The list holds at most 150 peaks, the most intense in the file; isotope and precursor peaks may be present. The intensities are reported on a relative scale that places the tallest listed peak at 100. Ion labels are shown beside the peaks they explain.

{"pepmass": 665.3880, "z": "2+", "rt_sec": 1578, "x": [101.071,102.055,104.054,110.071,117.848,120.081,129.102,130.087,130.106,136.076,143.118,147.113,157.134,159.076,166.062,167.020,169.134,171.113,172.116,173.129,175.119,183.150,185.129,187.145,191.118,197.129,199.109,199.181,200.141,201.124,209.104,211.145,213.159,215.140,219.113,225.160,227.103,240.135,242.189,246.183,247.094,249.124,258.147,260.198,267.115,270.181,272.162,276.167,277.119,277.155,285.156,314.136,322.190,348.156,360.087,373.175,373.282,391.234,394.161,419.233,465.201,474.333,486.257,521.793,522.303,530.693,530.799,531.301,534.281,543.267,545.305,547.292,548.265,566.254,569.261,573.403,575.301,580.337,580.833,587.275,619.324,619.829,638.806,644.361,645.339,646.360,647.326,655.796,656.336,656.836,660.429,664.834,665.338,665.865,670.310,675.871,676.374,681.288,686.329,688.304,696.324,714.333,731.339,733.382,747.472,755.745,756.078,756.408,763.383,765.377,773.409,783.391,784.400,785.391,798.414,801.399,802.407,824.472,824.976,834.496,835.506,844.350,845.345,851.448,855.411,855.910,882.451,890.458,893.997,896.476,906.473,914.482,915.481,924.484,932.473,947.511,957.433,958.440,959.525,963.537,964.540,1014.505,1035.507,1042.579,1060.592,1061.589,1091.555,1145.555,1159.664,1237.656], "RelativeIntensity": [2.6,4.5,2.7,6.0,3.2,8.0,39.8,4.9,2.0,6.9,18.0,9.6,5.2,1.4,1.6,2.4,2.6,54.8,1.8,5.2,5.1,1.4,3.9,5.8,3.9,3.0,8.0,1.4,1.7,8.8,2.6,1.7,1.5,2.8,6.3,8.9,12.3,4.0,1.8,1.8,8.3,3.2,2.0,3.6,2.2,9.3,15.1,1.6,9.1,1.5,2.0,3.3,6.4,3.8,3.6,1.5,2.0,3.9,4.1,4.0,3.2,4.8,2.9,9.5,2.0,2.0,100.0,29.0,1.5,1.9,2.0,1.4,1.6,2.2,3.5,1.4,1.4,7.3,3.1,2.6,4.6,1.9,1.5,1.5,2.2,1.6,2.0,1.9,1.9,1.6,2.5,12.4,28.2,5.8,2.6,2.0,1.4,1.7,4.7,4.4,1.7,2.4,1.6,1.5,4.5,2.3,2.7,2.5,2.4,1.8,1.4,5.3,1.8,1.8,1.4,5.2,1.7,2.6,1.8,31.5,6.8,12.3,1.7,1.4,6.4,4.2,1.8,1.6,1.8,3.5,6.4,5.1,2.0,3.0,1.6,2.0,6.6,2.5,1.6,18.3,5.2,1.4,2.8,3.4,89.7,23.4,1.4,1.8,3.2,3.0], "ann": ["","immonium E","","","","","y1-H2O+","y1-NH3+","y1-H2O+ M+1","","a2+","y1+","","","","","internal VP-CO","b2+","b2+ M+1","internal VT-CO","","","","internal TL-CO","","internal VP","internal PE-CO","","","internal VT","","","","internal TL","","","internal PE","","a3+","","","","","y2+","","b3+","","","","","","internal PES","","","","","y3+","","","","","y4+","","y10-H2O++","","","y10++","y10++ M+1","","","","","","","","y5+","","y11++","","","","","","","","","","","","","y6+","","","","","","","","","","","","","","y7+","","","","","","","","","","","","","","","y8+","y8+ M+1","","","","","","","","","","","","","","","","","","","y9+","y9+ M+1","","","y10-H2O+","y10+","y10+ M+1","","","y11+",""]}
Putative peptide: VAVPESSSVTLLK
Certainty: almost certain, 99%
Modifications: none
Molecular formula: C59H104N14O20
Theoretical neutral mass: 1328.7551 Da
Bond coverage: 11 of 12
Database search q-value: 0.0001
Protein match: Amino acid ABC-type transporter related protein (MMP1225, Q6LXX1)
Precursor neutral mass: 1328.761 Da
Residues whose order the peaks leave open: V1-A2

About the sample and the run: Species in the dataset: Nitratidesulfovibrio vulgaris str. Hildenborough and Methanococcus maripaludis S2. The sample: treatment: monoculture; material: whole cells; medium: CCMA medium, anaerobic, 37 °C; time: stationary phase. Peptides were produced with trypsin as the protease. MS/MS on Orbitrap Exploris 480, fragmentation by HCD.